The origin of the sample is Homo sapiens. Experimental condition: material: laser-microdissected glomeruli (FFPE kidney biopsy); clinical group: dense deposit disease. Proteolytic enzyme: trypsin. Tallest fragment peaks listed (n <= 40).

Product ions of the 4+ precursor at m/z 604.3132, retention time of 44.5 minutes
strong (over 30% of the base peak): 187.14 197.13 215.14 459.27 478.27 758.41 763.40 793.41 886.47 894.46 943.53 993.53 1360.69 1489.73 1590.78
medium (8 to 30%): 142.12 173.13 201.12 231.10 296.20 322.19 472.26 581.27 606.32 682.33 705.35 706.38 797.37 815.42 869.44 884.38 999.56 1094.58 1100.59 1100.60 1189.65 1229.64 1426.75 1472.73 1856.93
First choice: LKYENELALHQSVESDVNGLR
Est. probability: 0.90
Modifications: none | Molecular formula: C104H168N30O36 | Calculated monoisotopic mass: 2413.2238 Da | Mass error: -0.0 ppm | Intensity explained: 11%
Fragment ions: 763.40 [b13^2] | 459.27 [y4] | 1426.75 [b12] | 1856.93 [b16] | 705.35 [b12-17^2] | 606.32 [b10^2]